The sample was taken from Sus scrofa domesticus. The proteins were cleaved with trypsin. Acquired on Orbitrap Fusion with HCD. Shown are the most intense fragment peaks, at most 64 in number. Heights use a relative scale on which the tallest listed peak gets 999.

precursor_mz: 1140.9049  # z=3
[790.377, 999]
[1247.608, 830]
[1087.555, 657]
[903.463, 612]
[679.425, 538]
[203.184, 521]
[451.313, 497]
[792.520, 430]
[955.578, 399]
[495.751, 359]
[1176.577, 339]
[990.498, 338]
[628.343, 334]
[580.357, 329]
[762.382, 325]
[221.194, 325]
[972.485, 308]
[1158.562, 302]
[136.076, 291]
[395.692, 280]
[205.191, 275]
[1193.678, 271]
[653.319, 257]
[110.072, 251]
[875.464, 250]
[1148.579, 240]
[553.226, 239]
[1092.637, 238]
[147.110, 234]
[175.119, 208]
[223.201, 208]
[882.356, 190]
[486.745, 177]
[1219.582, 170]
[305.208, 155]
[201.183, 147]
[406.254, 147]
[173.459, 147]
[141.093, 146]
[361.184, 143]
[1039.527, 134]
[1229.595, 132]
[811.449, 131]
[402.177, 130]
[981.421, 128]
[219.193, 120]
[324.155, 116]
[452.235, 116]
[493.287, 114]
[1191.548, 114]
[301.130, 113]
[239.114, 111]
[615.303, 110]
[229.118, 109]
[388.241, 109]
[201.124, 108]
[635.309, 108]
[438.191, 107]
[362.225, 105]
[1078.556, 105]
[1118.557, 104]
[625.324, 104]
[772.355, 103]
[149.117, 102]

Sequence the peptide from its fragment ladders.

For precursor m/z 1140.9049 and charge 3+: neutral mass 3419.693 Da.

For the y series, read from the C-terminus and start from water plus a proton (19.018):
y1 451.313: +432.295 = K(+304.21)
y2 580.357: +129.044 = E
y3 679.425: +99.068 = V
y4 792.520: +113.095 = L/I
y5 955.578: +163.058 = Y
y6 1092.637: +137.059 = H
y7 1193.678: +101.041 = T
Subtract the last y ion from the whole peptide (MH+): 2227.02 = an unresolved gap

b ladder as read from the N-terminus, with a proton (1.007) as the base:
b1 406.254: +405.247 = T with the terminal +304.21
b2 493.287: +87.033 = S
b3 653.319: +160.032 = C(+57.02)
b4 790.377: +137.058 = H
b5 903.463: +113.086 = L/I
b6 990.498: +87.035 = S
b7 1176.577: +186.079 = W
b8 1247.608: +71.031 = A

Between the cleavages of b 1247.608 and y 1193.678, by the precursor mass: 980.42 = an unresolved gap

Reading, N- to C-terminus: [iTRAQ8plex]-TSC[Carbamidomethyl]HLSWA[gap 980.42]THYLVEK[iTRAQ8plex] (unresolved stretches are given as masses). I and L are not distinguished.

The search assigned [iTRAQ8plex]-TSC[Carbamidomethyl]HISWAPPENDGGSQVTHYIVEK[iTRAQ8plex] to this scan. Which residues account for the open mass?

- PPENDGGSQV: calculated 980.420, observed 980.42
Calculated mass 3419.703 Da; observed 3419.693 Da.

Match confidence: 0.99
Assigned peaks: 110.072 imm H | 136.076 imm Y | 201.124 internal-IS | 229.118 internal-VE | 239.114 internal-TH | 301.130 internal-HY | 324.155 internal-PPE | 388.241 y4-NH3++ | 395.692 b4++ | 402.177 internal-THY | 406.254 b1 | 451.313 y1 | 452.235 b5++ | 486.745 b6-H2O++ | 493.287 b2 | 495.751 b6++ | 553.226 internal-PPEND | 580.357 y2 | 615.303 b8-H2O++ | 625.324 a3 | 635.309 b3-H2O | 653.319 b3 | 679.425 y3 | 762.382 a4 | 790.377 b4 | 792.520 y4 | 811.449 y12++ | 875.464 a5 | 903.463 b5 | 955.578 y5 | 972.485 b6-H2O | 990.498 b6 | 1078.556 y17-H2O++ | 1087.555 y17++ | 1092.637 y6 | 1148.579 a7 | 1158.562 b7-H2O | 1176.577 b7 | 1193.678 y7 | 1229.595 b8-H2O | 1247.608 b8